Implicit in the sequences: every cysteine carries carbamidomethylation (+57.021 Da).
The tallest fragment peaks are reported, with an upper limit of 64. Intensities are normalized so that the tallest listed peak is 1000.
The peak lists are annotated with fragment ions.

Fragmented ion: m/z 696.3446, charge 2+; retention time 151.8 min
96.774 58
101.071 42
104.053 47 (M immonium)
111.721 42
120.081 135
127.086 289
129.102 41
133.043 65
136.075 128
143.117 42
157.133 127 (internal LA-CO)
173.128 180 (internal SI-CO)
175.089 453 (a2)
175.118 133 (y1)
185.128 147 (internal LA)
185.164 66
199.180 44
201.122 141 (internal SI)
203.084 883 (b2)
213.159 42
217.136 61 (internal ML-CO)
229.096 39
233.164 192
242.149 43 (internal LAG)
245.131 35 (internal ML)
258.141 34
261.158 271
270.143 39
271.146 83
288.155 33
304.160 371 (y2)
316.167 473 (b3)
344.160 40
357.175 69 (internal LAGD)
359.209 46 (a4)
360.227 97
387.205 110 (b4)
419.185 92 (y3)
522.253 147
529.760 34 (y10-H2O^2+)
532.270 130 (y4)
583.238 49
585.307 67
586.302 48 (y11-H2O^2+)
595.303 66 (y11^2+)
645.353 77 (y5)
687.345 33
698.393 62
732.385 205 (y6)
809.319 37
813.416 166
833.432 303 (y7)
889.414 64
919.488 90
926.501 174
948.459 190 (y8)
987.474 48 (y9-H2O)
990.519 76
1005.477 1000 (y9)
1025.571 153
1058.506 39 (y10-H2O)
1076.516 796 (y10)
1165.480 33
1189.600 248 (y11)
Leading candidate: AMLAGDTSILDER (0.99)
Modifications: none; Chemical formula: C57H98N16O22S; Precursor error: -1.1 ppm; Explained intensity: 69%; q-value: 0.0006; Cleavage: one end was not made by the enzyme

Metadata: Cleavage enzyme: trypsin. Mass spectrometer: Q Exactive. Fragmentation method: HCD.